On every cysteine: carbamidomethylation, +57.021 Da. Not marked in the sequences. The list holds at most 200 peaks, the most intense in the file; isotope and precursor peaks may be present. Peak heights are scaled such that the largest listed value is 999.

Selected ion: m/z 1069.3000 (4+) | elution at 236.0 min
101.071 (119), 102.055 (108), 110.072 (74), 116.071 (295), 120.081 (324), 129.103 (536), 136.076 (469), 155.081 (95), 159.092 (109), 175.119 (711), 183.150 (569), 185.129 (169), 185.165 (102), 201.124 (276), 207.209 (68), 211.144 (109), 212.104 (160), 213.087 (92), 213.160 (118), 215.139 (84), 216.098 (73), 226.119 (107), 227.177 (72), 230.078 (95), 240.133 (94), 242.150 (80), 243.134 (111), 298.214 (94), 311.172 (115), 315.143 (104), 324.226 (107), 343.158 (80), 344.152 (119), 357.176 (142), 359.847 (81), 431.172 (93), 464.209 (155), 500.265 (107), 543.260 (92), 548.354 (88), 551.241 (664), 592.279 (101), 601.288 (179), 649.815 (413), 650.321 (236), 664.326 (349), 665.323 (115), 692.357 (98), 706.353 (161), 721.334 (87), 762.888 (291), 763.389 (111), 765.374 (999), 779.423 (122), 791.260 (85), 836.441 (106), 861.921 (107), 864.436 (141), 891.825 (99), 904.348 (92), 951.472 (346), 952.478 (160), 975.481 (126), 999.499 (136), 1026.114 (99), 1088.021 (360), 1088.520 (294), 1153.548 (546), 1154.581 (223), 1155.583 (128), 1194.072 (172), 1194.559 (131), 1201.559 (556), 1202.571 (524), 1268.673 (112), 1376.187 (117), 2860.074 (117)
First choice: LAIIHCAGYSDPILVQTLWQDIIEKELSDSVTLSSSDR via the M+1 peak (confidence 0.90)
Modified residues: only the fixed ones; Calculated mass: 4272.1624 Da; Intensity explained: 68%; Bonds covered: 19 of 37; Protein: Nuclear pore complex protein Nup155 (NUP155, O75694); Species: Homo sapiens; Measured neutral mass: 4273.171 Da (M+1 peak)
Explained peaks: 175.12 y1 | 464.21 y4 | 551.24 y5 | 664.33 y6 | 765.37 y7 | 864.44 y8 | 951.47 y9 | 1153.55 y11 | 1154.58 y20²⁺ | 185.13 b2 | 298.21 b3 | 548.35 b5 | 779.42 b7 | 836.44 b8 | 999.50 b9 | 500.27 b9²⁺ | 1201.56 b11 | 601.29 b11²⁺ | 649.82 b12²⁺ | 706.35 b13²⁺ | 762.89 b14²⁺ | 592.28 b11-H2O²⁺ | 183.15 int PI-CO | 185.17 int LV-CO | 201.12 int LS | 211.14 int PI | 213.09 int DP | 213.16 int LV | 215.14 int TL | 227.18 int II | 243.13 int IE | 315.14 int WQ | 324.23 int PIL | 357.18 int QDI | 101.07 imm. Q | 102.06 imm. E | 110.07 imm. H | 136.08 imm. Y | 159.09 imm. W | 650.32 b12²⁺ isotope | 763.39 b14²⁺ isotope | 952.48 y9 isotope | 1202.57 b11 isotope

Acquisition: Organism(s): Homo sapiens. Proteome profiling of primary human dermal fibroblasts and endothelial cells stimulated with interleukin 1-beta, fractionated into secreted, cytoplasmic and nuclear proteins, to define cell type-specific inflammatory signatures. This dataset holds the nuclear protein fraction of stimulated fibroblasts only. Recorded for this sample: material: fibroblast cells; treatment: interleukin 1-beta; extract: nuclear protein fraction; method: data-dependent LC-MS/MS, Q Exactive, label-free. The digesting enzyme was trypsin. Dissociation method: HCD.